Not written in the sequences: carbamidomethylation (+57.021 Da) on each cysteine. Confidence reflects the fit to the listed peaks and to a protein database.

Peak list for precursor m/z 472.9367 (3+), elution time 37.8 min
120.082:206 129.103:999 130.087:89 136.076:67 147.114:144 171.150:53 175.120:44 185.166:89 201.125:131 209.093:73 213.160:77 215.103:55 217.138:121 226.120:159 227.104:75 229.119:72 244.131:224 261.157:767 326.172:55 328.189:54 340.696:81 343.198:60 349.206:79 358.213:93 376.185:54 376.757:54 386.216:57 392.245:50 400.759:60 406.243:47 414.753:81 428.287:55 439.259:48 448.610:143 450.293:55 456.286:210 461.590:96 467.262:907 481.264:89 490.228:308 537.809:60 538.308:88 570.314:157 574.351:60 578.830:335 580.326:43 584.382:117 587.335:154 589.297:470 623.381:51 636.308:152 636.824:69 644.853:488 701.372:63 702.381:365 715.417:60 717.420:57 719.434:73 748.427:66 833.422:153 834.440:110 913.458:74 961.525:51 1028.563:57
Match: KDVIKMLVNDNK
Reliability: confident, 99%
Could also be: none found
PTMs: none | Formula: C61H109N17O19S | Calculated mass: 1415.7806 Da | Share of listed intensity explained: 76% | Protein: EF-hand domain-containing protein 1 (EFHC1, Q5JVL4) | Organism: Homo sapiens | Neutral mass: 1415.788 Da
What each peak is: 147.114 [y1+]; 261.157 [y2+]; 376.185 [y3+]; 490.228 [y4+]; 589.297 [y5+]; 702.381 [y6+]; 833.422 [y7+]; 961.525 [y8+]; 481.264 [y8++]; 537.809 [y9++]; 587.335 [y10++]; 644.853 [y11++]; 244.131 [b2+]; 343.198 [b3+]; 456.286 [b4+]; 584.382 [b5+]; 715.417 [b6+]; 358.213 [b6++]; 414.753 [b7++]; 578.830 [b10++]; 129.103 [y1-H2O+]; 130.087 [y1-NH3+]; 226.120 [b2-H2O+]; 227.104 [b2-NH3+]; 326.172 [b3-NH3+]; 439.259 [b4-NH3+]; 349.206 [b6-H2O++]; 406.243 [b7-NH3++]; 570.314 [b10-NH3++]; 428.287 [a4+]; 467.262 [parent-NH3+++]; 185.166 [internal VI-CO]; 213.160 [internal VI]; 215.103 [internal DV]; 328.189 [internal DVI]

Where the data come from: The material is from Homo sapiens. The enzyme used for digestion was trypsin. Dissociation method: HCD.